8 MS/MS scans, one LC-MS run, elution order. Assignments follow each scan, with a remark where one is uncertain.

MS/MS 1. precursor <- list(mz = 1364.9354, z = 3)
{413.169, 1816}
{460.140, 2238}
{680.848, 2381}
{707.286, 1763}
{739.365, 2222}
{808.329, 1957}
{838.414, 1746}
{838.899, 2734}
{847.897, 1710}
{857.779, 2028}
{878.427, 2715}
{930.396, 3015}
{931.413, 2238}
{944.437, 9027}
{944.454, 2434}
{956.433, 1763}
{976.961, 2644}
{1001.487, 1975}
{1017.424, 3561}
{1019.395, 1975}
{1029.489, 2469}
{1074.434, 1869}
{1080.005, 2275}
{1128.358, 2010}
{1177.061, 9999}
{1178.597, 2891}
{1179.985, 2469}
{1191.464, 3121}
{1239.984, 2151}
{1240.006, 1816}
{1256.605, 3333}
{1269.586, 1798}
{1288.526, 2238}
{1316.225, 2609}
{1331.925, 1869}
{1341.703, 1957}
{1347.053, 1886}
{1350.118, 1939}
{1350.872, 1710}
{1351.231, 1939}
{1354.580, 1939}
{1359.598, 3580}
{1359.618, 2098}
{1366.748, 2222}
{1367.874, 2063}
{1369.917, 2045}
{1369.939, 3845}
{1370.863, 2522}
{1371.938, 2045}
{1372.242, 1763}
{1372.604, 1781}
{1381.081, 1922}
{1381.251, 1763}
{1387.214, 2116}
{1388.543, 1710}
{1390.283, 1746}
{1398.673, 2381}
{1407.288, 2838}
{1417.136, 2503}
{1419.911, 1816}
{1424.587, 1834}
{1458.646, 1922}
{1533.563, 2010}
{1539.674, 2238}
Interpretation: DPSC(+57.02)QTQISDS(+79.97)PADASPPTGLPDAEDSEVSSQKPIEEK (prob. 0.35) or DPSC(+57.02)QTQISDSPADAS(+79.97)PPTGLPDAEDSEVSSQKPIEEK (prob. 0.20)
What each peak is (top candidate):
{413.169, 1816} n/a
{460.140, 2238} b(4)
{680.848, 2381} y(12)++
{707.286, 1763} n/a
{739.365, 2222} n/a
{808.329, 1957} n/a
{838.414, 1746} y(15)++
{838.899, 2734} n/a
{847.897, 1710} n/a
{857.779, 2028} n/a
{878.427, 2715} n/a
{930.396, 3015} b(8)
{931.413, 2238} n/a
{944.437, 9027} y(17)++
{944.454, 2434} n/a
{956.433, 1763} n/a
{976.961, 2644} n/a
{1001.487, 1975} n/a
{1017.424, 3561} b(9)
{1019.395, 1975} n/a
{1029.489, 2469} y(19)++
{1074.434, 1869} n/a
{1080.005, 2275} y(20)++
{1128.358, 2010} n/a
{1177.061, 9999} y(22)++
{1178.597, 2891} n/a
{1179.985, 2469} n/a
{1191.464, 3121} n/a
{1239.984, 2151} n/a
{1240.006, 1816} n/a
{1256.605, 3333} y(11)-NH3
{1269.586, 1798} n/a
{1288.526, 2238} n/a
{1316.225, 2609} n/a
{1331.925, 1869} n/a
{1341.703, 1957} n/a
{1347.053, 1886} n/a
{1350.118, 1939} n/a
{1350.872, 1710} n/a
{1351.231, 1939} n/a
{1354.580, 1939} n/a
{1359.598, 3580} n/a
{1359.618, 2098} n/a
{1366.748, 2222} n/a
{1367.874, 2063} n/a
{1369.917, 2045} n/a
{1369.939, 3845} n/a
{1370.863, 2522} n/a
{1371.938, 2045} n/a
{1372.242, 1763} n/a
{1372.604, 1781} n/a
{1381.081, 1922} n/a
{1381.251, 1763} n/a
{1387.214, 2116} n/a
{1388.543, 1710} n/a
{1390.283, 1746} n/a
{1398.673, 2381} n/a
{1407.288, 2838} n/a
{1417.136, 2503} n/a
{1419.911, 1816} n/a
{1424.587, 1834} n/a
{1458.646, 1922} n/a
{1533.563, 2010} n/a
{1539.674, 2238} n/a

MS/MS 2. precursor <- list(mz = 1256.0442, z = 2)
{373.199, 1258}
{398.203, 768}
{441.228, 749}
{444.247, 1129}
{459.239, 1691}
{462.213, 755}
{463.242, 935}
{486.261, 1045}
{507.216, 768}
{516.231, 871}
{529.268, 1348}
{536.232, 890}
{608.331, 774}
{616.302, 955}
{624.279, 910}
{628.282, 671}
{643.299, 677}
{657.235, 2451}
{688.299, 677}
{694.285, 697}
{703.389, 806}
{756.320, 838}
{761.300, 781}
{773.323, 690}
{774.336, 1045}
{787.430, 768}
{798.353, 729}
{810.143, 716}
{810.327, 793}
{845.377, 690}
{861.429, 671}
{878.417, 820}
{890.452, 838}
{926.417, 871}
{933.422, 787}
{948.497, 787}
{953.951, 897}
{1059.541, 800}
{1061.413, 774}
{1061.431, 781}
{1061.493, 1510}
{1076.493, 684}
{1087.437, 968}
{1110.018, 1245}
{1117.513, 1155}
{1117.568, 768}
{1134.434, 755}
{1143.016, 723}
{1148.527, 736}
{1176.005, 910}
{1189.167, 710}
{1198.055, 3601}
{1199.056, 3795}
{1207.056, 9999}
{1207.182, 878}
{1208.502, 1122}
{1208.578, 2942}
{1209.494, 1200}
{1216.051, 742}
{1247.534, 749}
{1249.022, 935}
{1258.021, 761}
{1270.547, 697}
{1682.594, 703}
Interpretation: RFS(+79.97)ADEQFFSVGQAASSSAHSSK (prob. 0.90)
Elemental formula: C104H156N31O40P | Matched intensity: 28% | Protein match: Phosphorylase b kinase regulatory subunit alpha, liver isoform (PHKA2, P46019) | Location: 1013-1035 | Taxon: Homo sapiens
What each peak is:
{373.199, 1258} b(3)-H3PO4
{398.203, 768} n/a
{441.228, 749} n/a
{444.247, 1129} n/a
{459.239, 1691} n/a
{462.213, 755} n/a
{463.242, 935} n/a
{486.261, 1045} n/a
{507.216, 768} n/a
{516.231, 871} n/a
{529.268, 1348} y(5)
{536.232, 890} n/a
{608.331, 774} n/a
{616.302, 955} y(6)
{624.279, 910} n/a
{628.282, 671} n/a
{643.299, 677} y(14)-H2O++
{657.235, 2451} b(5)
{688.299, 677} b(6)-H3PO4
{694.285, 697} n/a
{703.389, 806} n/a
{756.320, 838} n/a
{761.300, 781} n/a
{773.323, 690} n/a
{774.336, 1045} n/a
{787.430, 768} n/a
{798.353, 729} n/a
{810.143, 716} n/a
{810.327, 793} n/a
{845.377, 690} n/a
{861.429, 671} n/a
{878.417, 820} n/a
{890.452, 838} n/a
{926.417, 871} n/a
{933.422, 787} n/a
{948.497, 787} n/a
{953.951, 897} n/a
{1059.541, 800} n/a
{1061.413, 774} b(8)
{1061.431, 781} n/a
{1061.493, 1510} n/a
{1076.493, 684} n/a
{1087.437, 968} b(20)-NH3++
{1110.018, 1245} n/a
{1117.513, 1155} y(12)
{1117.568, 768} n/a
{1134.434, 755} n/a
{1143.016, 723} n/a
{1148.527, 736} n/a
{1176.005, 910} n/a
{1189.167, 710} n/a
{1198.055, 3601} n/a
{1199.056, 3795} n/a
{1207.056, 9999} p-H3PO4++
{1207.182, 878} n/a
{1208.502, 1122} n/a
{1208.578, 2942} n/a
{1209.494, 1200} n/a
{1216.051, 742} n/a
{1247.534, 749} p-NH3++
{1249.022, 935} n/a
{1258.021, 761} n/a
{1270.547, 697} n/a
{1682.594, 703} n/a

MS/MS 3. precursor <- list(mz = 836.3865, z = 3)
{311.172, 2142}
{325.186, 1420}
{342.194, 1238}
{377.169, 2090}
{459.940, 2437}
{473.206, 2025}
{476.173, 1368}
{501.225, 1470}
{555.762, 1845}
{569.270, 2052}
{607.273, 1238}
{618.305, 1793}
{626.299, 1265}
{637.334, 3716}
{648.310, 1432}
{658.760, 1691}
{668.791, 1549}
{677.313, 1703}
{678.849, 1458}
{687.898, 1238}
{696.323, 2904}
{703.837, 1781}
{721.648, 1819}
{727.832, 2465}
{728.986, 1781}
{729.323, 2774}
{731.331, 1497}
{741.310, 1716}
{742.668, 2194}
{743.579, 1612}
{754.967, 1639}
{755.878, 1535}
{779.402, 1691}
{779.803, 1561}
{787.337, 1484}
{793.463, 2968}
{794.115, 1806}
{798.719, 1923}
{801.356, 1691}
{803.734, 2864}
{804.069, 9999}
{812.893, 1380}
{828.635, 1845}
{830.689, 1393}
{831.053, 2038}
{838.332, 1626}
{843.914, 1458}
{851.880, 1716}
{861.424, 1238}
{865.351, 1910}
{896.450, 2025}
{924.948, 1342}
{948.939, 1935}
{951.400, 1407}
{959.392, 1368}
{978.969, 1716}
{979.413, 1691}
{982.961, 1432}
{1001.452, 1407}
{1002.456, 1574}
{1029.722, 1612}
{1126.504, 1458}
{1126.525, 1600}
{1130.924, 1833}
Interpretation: IPIPET(+79.97)PPQT(+79.97)PPQVLDSPHQR (prob. 0.40) or IPIPET(+79.97)PPQTPPQVLDS(+79.97)PHQR (prob. 0.15) or IPIPETPPQT(+79.97)PPQVLDS(+79.97)PHQR (prob. 0.05)
What each peak is (top candidate):
{311.172, 2142} n/a
{325.186, 1420} n/a
{342.194, 1238} n/a
{377.169, 2090} n/a
{459.940, 2437} n/a
{473.206, 2025} n/a
{476.173, 1368} n/a
{501.225, 1470} n/a
{555.762, 1845} n/a
{569.270, 2052} n/a
{607.273, 1238} n/a
{618.305, 1793} n/a
{626.299, 1265} n/a
{637.334, 3716} y(11)++
{648.310, 1432} n/a
{658.760, 1691} n/a
{668.791, 1549} n/a
{677.313, 1703} n/a
{678.849, 1458} y(12)-H3PO4++
{687.898, 1238} n/a
{696.323, 2904} n/a
{703.837, 1781} n/a
{721.648, 1819} n/a
{727.832, 2465} y(12)++
{728.986, 1781} n/a
{729.323, 2774} n/a
{731.331, 1497} b(6)
{741.310, 1716} n/a
{742.668, 2194} n/a
{743.579, 1612} n/a
{754.967, 1639} n/a
{755.878, 1535} n/a
{779.402, 1691} n/a
{779.803, 1561} n/a
{787.337, 1484} n/a
{793.463, 2968} n/a
{794.115, 1806} n/a
{798.719, 1923} n/a
{801.356, 1691} n/a
{803.734, 2864} p-H3PO4+++
{804.069, 9999} n/a
{812.893, 1380} n/a
{828.635, 1845} n/a
{830.689, 1393} n/a
{831.053, 2038} n/a
{838.332, 1626} n/a
{843.914, 1458} n/a
{851.880, 1716} n/a
{861.424, 1238} n/a
{865.351, 1910} n/a
{896.450, 2025} n/a
{924.948, 1342} n/a
{948.939, 1935} n/a
{951.400, 1407} n/a
{959.392, 1368} n/a
{978.969, 1716} n/a
{979.413, 1691} y(16)++
{982.961, 1432} n/a
{1001.452, 1407} n/a
{1002.456, 1574} n/a
{1029.722, 1612} n/a
{1126.504, 1458} n/a
{1126.525, 1600} n/a
{1130.924, 1833} n/a

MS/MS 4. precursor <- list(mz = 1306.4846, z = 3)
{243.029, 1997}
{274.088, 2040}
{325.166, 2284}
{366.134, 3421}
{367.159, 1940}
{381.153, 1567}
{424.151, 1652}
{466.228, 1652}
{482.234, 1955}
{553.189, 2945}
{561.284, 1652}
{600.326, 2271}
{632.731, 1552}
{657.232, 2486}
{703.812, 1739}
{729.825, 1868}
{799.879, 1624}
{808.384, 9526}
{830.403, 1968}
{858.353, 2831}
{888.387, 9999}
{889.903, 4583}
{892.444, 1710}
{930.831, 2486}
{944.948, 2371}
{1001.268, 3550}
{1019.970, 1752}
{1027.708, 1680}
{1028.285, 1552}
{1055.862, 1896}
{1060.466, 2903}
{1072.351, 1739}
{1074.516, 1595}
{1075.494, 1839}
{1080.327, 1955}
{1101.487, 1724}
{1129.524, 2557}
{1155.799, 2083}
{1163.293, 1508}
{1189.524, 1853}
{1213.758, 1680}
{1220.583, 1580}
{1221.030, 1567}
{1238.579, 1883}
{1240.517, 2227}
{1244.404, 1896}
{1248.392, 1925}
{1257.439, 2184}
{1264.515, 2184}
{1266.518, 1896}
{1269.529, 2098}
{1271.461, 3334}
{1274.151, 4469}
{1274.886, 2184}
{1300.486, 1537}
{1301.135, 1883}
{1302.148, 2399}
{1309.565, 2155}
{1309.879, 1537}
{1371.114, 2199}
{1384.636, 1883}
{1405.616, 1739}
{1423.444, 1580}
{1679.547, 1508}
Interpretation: AGHDGDS(+79.97)DGDS(+79.97)DDEEGYFIC(+57.02)PITDDPSSNQNVNSK (prob. 0.45) or AGHDGDS(+79.97)DGDSDDEEGY(+79.97)FIC(+57.02)PITDDPSSNQNVNSK (prob. 0.10) or AGHDGDSDGDS(+79.97)DDEEGY(+79.97)FIC(+57.02)PITDDPSSNQNVNSK (prob. 0.05)
What each peak is (top candidate):
{243.029, 1997} n/a
{274.088, 2040} n/a
{325.166, 2284} n/a
{366.134, 3421} n/a
{367.159, 1940} n/a
{381.153, 1567} b(4)
{424.151, 1652} n/a
{466.228, 1652} n/a
{482.234, 1955} n/a
{553.189, 2945} b(6)
{561.284, 1652} n/a
{600.326, 2271} n/a
{632.731, 1552} n/a
{657.232, 2486} n/a
{703.812, 1739} n/a
{729.825, 1868} n/a
{799.879, 1624} y(15)-NH3++
{808.384, 9526} y(15)++
{830.403, 1968} n/a
{858.353, 2831} n/a
{888.387, 9999} y(16)++
{889.903, 4583} n/a
{892.444, 1710} n/a
{930.831, 2486} n/a
{944.948, 2371} y(17)++
{1001.268, 3550} n/a
{1019.970, 1752} n/a
{1027.708, 1680} n/a
{1028.285, 1552} n/a
{1055.862, 1896} n/a
{1060.466, 2903} n/a
{1072.351, 1739} n/a
{1074.516, 1595} y(10)
{1075.494, 1839} n/a
{1080.327, 1955} n/a
{1101.487, 1724} n/a
{1129.524, 2557} n/a
{1155.799, 2083} n/a
{1163.293, 1508} n/a
{1189.524, 1853} y(11)
{1213.758, 1680} n/a
{1220.583, 1580} n/a
{1221.030, 1567} n/a
{1238.579, 1883} n/a
{1240.517, 2227} n/a
{1244.404, 1896} n/a
{1248.392, 1925} n/a
{1257.439, 2184} n/a
{1264.515, 2184} n/a
{1266.518, 1896} n/a
{1269.529, 2098} n/a
{1271.461, 3334} n/a
{1274.151, 4469} n/a
{1274.886, 2184} n/a
{1300.486, 1537} p-H2O+++
{1301.135, 1883} n/a
{1302.148, 2399} n/a
{1309.565, 2155} n/a
{1309.879, 1537} n/a
{1371.114, 2199} n/a
{1384.636, 1883} n/a
{1405.616, 1739} y(13)
{1423.444, 1580} n/a
{1679.547, 1508} n/a

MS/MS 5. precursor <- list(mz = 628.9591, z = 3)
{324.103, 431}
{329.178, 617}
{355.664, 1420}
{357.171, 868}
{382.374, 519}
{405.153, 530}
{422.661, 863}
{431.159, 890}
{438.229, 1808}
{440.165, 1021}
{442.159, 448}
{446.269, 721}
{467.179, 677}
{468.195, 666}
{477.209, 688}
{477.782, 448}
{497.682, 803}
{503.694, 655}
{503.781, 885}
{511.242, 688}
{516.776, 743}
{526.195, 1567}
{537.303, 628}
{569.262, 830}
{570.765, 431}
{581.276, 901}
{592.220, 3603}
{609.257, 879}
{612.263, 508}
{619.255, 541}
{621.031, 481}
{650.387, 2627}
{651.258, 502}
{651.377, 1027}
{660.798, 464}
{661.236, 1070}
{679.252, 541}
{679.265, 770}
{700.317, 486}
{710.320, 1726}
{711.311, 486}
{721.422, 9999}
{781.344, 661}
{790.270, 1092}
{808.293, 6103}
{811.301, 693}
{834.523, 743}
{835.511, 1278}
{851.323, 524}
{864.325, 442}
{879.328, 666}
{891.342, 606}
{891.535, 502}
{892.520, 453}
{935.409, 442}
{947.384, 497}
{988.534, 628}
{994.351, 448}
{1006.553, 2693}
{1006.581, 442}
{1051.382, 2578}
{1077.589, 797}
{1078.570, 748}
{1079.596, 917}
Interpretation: KLNT(+79.97)ET(+79.97)FGVSGRFLR (prob. 0.55)
What each peak is:
{324.103, 431} n/a
{329.178, 617} n/a
{355.664, 1420} n/a
{357.171, 868} n/a
{382.374, 519} n/a
{405.153, 530} n/a
{422.661, 863} n/a
{431.159, 890} n/a
{438.229, 1808} n/a
{440.165, 1021} n/a
{442.159, 448} n/a
{446.269, 721} y(8)++
{467.179, 677} n/a
{468.195, 666} n/a
{477.209, 688} b(8)-H3PO4++
{477.782, 448} n/a
{497.682, 803} b(7)++
{503.694, 655} n/a
{503.781, 885} n/a
{511.242, 688} n/a
{516.776, 743} n/a
{526.195, 1567} b(8)++
{537.303, 628} n/a
{569.262, 830} n/a
{570.765, 431} n/a
{581.276, 901} n/a
{592.220, 3603} n/a
{609.257, 879} n/a
{612.263, 508} n/a
{619.255, 541} b(10)++
{621.031, 481} n/a
{650.387, 2627} n/a
{651.258, 502} n/a
{651.377, 1027} n/a
{660.798, 464} n/a
{661.236, 1070} n/a
{679.252, 541} n/a
{679.265, 770} n/a
{700.317, 486} n/a
{710.320, 1726} n/a
{711.311, 486} n/a
{721.422, 9999} n/a
{781.344, 661} n/a
{790.270, 1092} n/a
{808.293, 6103} n/a
{811.301, 693} n/a
{834.523, 743} n/a
{835.511, 1278} n/a
{851.323, 524} n/a
{864.325, 442} n/a
{879.328, 666} n/a
{891.342, 606} n/a
{891.535, 502} n/a
{892.520, 453} n/a
{935.409, 442} n/a
{947.384, 497} n/a
{988.534, 628} n/a
{994.351, 448} b(7)
{1006.553, 2693} n/a
{1006.581, 442} n/a
{1051.382, 2578} b(8)
{1077.589, 797} n/a
{1078.570, 748} n/a
{1079.596, 917} n/a

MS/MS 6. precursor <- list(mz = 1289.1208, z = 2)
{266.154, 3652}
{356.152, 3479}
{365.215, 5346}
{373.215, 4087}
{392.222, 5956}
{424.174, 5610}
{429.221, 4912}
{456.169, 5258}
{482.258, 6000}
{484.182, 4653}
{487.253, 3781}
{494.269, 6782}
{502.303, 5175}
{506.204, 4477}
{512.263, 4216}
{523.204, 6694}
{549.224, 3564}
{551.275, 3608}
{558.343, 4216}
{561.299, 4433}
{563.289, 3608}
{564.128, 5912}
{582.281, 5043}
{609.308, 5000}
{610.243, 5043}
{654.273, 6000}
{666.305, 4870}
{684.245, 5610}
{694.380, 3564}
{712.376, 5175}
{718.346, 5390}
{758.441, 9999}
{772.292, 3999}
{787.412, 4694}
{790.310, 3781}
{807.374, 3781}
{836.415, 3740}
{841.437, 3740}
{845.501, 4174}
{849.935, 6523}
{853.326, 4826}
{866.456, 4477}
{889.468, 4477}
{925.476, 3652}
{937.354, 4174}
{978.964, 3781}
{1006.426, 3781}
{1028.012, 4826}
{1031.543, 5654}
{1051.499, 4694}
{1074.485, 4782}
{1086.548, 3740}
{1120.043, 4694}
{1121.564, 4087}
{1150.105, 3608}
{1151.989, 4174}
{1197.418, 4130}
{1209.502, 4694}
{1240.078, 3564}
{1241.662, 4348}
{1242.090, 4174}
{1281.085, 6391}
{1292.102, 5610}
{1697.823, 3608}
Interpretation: S(+79.97)LELSSLAGPGEDPLSADSLGKPTR (prob. 0.90)
Elemental formula: C106H178N29O43P | Matched intensity: 20% | Protein match: Phosphatidylinositol-3,5-bisphosphate 3-phosphatase MTMR3 (MTMR3, Q13615) | Location: 647-671 | Taxon: Homo sapiens
What each peak is:
{266.154, 3652} n/a
{356.152, 3479} n/a
{365.215, 5346} n/a
{373.215, 4087} y(3)
{392.222, 5956} n/a
{424.174, 5610} n/a
{429.221, 4912} n/a
{456.169, 5258} n/a
{482.258, 6000} n/a
{484.182, 4653} n/a
{487.253, 3781} n/a
{494.269, 6782} n/a
{502.303, 5175} n/a
{506.204, 4477} n/a
{512.263, 4216} b(5)-H3PO4
{523.204, 6694} b(4)
{549.224, 3564} n/a
{551.275, 3608} n/a
{558.343, 4216} y(5)
{561.299, 4433} n/a
{563.289, 3608} n/a
{564.128, 5912} n/a
{582.281, 5043} n/a
{609.308, 5000} n/a
{610.243, 5043} b(5)
{654.273, 6000} n/a
{666.305, 4870} n/a
{684.245, 5610} n/a
{694.380, 3564} n/a
{712.376, 5175} b(7)-H3PO4
{718.346, 5390} n/a
{758.441, 9999} y(7)
{772.292, 3999} n/a
{787.412, 4694} n/a
{790.310, 3781} n/a
{807.374, 3781} n/a
{836.415, 3740} n/a
{841.437, 3740} n/a
{845.501, 4174} n/a
{849.935, 6523} n/a
{853.326, 4826} n/a
{866.456, 4477} n/a
{889.468, 4477} n/a
{925.476, 3652} n/a
{937.354, 4174} n/a
{978.964, 3781} n/a
{1006.426, 3781} n/a
{1028.012, 4826} y(21)++
{1031.543, 5654} y(10)
{1051.499, 4694} n/a
{1074.485, 4782} b(11)-H2O
{1086.548, 3740} n/a
{1120.043, 4694} n/a
{1121.564, 4087} n/a
{1150.105, 3608} n/a
{1151.989, 4174} n/a
{1197.418, 4130} n/a
{1209.502, 4694} n/a
{1240.078, 3564} n/a
{1241.662, 4348} y(12)
{1242.090, 4174} n/a
{1281.085, 6391} n/a
{1292.102, 5610} n/a
{1697.823, 3608} n/a

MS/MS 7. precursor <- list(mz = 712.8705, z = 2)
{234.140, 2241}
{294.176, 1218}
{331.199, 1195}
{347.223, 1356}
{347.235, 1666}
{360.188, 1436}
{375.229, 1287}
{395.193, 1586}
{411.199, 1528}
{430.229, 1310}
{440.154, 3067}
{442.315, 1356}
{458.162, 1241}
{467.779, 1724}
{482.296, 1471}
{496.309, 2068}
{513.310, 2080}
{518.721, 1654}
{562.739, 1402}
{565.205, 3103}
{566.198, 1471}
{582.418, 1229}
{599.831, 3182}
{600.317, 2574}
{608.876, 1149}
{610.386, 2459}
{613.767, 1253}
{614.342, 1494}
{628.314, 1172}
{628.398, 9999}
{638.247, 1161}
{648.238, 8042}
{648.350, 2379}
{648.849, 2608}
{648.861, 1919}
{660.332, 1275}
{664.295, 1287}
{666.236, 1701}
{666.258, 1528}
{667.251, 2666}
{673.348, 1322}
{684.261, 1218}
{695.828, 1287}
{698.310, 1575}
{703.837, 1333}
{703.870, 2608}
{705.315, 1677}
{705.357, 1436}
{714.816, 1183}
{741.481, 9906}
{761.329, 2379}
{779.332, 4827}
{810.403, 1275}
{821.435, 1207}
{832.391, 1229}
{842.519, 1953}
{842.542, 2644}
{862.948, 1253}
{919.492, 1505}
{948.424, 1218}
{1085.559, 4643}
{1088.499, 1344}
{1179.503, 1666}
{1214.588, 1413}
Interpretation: EPIY(+79.97)TLPAIISK (prob. 0.99)
Elemental formula: C64H106N13O21P | Matched intensity: 40% | Protein match: Rho GTPase-activating protein 42 (ARHGAP42, A6NI28) | Location: 373-384 | Taxon: Homo sapiens
What each peak is:
{234.140, 2241} n/a
{294.176, 1218} n/a
{331.199, 1195} n/a
{347.223, 1356} n/a
{347.235, 1666} y(3)
{360.188, 1436} n/a
{375.229, 1287} n/a
{395.193, 1586} n/a
{411.199, 1528} n/a
{430.229, 1310} n/a
{440.154, 3067} n/a
{442.315, 1356} n/a
{458.162, 1241} n/a
{467.779, 1724} n/a
{482.296, 1471} int(PAIIS)
{496.309, 2068} n/a
{513.310, 2080} n/a
{518.721, 1654} n/a
{562.739, 1402} n/a
{565.205, 3103} b(4)-H2O
{566.198, 1471} n/a
{582.418, 1229} n/a
{599.831, 3182} y(10)++
{600.317, 2574} n/a
{608.876, 1149} n/a
{610.386, 2459} y(6)-H2O
{613.767, 1253} n/a
{614.342, 1494} n/a
{628.314, 1172} n/a
{628.398, 9999} y(6)
{638.247, 1161} n/a
{648.238, 8042} n/a
{648.350, 2379} y(11)++
{648.849, 2608} y(11)++ isotope
{648.861, 1919} n/a
{660.332, 1275} n/a
{664.295, 1287} n/a
{666.236, 1701} n/a
{666.258, 1528} b(5)-H2O
{667.251, 2666} n/a
{673.348, 1322} n/a
{684.261, 1218} b(5)
{695.828, 1287} n/a
{698.310, 1575} n/a
{703.837, 1333} n/a
{703.870, 2608} p-H2O++
{705.315, 1677} n/a
{705.357, 1436} n/a
{714.816, 1183} n/a
{741.481, 9906} y(7)
{761.329, 2379} n/a
{779.332, 4827} b(6)-H2O
{810.403, 1275} n/a
{821.435, 1207} n/a
{832.391, 1229} n/a
{842.519, 1953} n/a
{842.542, 2644} y(8)
{862.948, 1253} n/a
{919.492, 1505} n/a
{948.424, 1218} n/a
{1085.559, 4643} y(9)
{1088.499, 1344} n/a
{1179.503, 1666} n/a
{1214.588, 1413} n/a

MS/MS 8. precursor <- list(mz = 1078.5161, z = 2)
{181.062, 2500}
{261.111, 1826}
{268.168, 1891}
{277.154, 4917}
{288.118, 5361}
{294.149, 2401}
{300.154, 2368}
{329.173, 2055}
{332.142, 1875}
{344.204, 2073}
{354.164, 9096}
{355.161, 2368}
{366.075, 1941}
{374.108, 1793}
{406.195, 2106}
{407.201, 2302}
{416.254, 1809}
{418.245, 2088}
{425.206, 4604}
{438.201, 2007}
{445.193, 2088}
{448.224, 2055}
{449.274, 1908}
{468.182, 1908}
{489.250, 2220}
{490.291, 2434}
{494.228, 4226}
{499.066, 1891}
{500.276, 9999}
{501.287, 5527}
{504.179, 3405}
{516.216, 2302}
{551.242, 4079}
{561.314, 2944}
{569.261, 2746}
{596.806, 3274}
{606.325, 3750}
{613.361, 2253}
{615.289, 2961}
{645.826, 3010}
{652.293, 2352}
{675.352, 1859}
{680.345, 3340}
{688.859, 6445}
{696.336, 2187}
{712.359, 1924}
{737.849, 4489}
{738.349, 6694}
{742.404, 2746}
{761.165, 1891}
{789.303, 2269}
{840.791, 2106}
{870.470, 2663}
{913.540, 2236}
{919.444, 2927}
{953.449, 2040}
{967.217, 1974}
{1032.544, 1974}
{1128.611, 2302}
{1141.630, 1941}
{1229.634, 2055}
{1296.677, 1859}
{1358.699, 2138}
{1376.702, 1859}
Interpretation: (-17.03)-QELASGLPS(+79.97)PAATQELPVER (prob. 0.60) or (-17.03)-QELASGLPSPAAT(+79.97)QELPVER (prob. 0.30)
Protein match: Transforming acidic coiled-coil-containing protein 2 (TACC2, O95359) | Location: 1554-1573 | Taxon: Homo sapiens
What each peak is (top candidate):
{181.062, 2500} n/a
{261.111, 1826} n/a
{268.168, 1891} n/a
{277.154, 4917} n/a
{288.118, 5361} n/a
{294.149, 2401} n/a
{300.154, 2368} n/a
{329.173, 2055} n/a
{332.142, 1875} n/a
{344.204, 2073} n/a
{354.164, 9096} b(3)
{355.161, 2368} n/a
{366.075, 1941} n/a
{374.108, 1793} n/a
{406.195, 2106} n/a
{407.201, 2302} b(4)-H2O
{416.254, 1809} n/a
{418.245, 2088} n/a
{425.206, 4604} b(4)
{438.201, 2007} n/a
{445.193, 2088} n/a
{448.224, 2055} n/a
{449.274, 1908} n/a
{468.182, 1908} n/a
{489.250, 2220} n/a
{490.291, 2434} n/a
{494.228, 4226} b(5)-H2O
{499.066, 1891} n/a
{500.276, 9999} y(4)
{501.287, 5527} n/a
{504.179, 3405} n/a
{516.216, 2302} n/a
{551.242, 4079} b(6)-H2O
{561.314, 2944} n/a
{569.261, 2746} b(6)
{596.806, 3274} n/a
{606.325, 3750} n/a
{613.361, 2253} y(5)
{615.289, 2961} n/a
{645.826, 3010} n/a
{652.293, 2352} n/a
{675.352, 1859} n/a
{680.345, 3340} n/a
{688.859, 6445} y(13)-H3PO4++
{696.336, 2187} n/a
{712.359, 1924} n/a
{737.849, 4489} y(13)++
{738.349, 6694} y(13)++ isotope
{742.404, 2746} y(6)
{761.165, 1891} n/a
{789.303, 2269} n/a
{840.791, 2106} n/a
{870.470, 2663} y(7)
{913.540, 2236} n/a
{919.444, 2927} n/a
{953.449, 2040} n/a
{967.217, 1974} n/a
{1032.544, 1974} n/a
{1128.611, 2302} n/a
{1141.630, 1941} n/a
{1229.634, 2055} n/a
{1296.677, 1859} n/a
{1358.699, 2138} n/a
{1376.702, 1859} y(13)-H3PO4

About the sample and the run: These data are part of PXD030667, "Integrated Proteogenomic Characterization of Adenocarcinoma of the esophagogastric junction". The sample was obtained from Homo sapiens. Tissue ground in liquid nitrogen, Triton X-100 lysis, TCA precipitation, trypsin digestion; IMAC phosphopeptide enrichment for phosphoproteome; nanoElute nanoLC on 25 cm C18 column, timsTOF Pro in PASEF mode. Proteolytic enzyme: trypsin.